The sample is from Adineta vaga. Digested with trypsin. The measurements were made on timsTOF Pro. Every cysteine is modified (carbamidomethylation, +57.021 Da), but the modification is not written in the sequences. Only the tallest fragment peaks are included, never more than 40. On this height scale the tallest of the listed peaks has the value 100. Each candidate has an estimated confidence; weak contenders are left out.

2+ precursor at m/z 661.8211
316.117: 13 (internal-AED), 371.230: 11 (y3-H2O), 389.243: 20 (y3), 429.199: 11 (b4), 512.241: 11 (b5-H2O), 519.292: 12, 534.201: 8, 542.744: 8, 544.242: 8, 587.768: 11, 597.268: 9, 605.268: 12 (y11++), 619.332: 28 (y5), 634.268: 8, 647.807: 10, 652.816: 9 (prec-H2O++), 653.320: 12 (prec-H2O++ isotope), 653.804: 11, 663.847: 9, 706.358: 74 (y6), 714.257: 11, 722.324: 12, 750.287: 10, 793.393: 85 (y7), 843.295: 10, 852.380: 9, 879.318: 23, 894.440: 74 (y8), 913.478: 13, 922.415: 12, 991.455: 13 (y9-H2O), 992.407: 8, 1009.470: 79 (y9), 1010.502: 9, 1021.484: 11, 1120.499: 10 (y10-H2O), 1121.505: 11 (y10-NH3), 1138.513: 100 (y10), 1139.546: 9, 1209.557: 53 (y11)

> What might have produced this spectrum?
IAEDTSSTEEIK, probability 0.99